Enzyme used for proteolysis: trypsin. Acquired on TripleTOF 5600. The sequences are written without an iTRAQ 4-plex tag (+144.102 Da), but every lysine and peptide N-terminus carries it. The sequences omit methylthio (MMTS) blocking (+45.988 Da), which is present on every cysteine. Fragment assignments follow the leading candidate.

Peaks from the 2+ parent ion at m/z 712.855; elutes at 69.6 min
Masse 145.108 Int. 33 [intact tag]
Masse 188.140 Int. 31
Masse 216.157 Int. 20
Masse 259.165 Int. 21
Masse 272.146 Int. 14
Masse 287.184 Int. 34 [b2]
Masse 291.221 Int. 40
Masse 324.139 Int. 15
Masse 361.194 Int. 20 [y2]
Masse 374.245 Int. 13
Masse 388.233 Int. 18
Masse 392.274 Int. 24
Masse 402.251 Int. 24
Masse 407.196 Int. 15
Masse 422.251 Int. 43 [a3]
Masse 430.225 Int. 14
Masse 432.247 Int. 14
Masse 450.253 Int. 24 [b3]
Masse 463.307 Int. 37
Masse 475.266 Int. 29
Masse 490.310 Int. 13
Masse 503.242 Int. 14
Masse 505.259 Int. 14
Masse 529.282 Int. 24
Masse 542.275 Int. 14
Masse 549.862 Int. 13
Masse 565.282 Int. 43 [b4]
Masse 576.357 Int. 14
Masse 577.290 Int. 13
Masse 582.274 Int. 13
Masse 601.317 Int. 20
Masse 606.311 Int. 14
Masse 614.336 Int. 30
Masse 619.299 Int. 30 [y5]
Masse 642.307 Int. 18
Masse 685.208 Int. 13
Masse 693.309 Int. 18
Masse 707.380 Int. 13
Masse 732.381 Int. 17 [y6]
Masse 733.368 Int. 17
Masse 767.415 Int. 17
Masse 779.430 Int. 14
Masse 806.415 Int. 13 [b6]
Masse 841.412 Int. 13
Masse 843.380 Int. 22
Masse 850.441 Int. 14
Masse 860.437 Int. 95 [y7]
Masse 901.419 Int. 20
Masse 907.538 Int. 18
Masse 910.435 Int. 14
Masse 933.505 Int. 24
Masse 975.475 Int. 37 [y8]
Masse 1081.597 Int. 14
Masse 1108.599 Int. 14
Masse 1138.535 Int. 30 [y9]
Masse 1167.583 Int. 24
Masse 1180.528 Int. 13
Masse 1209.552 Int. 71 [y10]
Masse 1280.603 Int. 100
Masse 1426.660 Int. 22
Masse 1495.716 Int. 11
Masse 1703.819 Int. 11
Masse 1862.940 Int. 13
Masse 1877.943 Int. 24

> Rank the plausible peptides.
1. AAYDQLGSNWR, probability 0.99

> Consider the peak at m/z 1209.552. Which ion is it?
m/z 1209.552 is identified as y10, representing the last 10 residues (AYDQLGSNWR), charge 1+.

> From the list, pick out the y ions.
y2, y5, y6, y7, y8, y9 and y10.

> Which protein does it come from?
J domain-containing protein (DN052_11735, A0A2W1KFB7), residues 63 to 73.